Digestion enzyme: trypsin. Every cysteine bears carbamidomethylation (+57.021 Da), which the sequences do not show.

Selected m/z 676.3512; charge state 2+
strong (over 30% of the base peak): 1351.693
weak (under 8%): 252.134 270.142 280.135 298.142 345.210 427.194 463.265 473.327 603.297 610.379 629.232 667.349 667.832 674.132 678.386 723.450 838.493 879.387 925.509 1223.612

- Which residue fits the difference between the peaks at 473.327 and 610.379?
  The residue matching the gap of 137.052 is histidine (H), residue mass 137.059.

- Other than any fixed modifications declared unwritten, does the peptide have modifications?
  Yes, modified as follows: cyclisation to pyroglutamate on the N-terminus.

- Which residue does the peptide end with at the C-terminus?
  K, that is, lysine.

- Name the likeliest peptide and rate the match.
  (pyro)-QSVESDIHGLRK (99%)

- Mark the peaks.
  473.327: y4
610.379: y5
723.450: y6
838.493: y7
925.509: y8
463.265: y8^2
298.142: b3
629.232: b6
879.387: b8
603.297: b11^2
270.142: a3
667.349: precursor-18^2
667.832: precursor-17^2
1351.693: precursor

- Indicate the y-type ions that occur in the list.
  y4, y5, y6, y7 and y8.

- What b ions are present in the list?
  b3, b6, b8 and b11.

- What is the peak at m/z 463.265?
  Ion y8^2 is the peak at m/z 463.265: the last 8 residues (SDIHGLRK), charge 2+.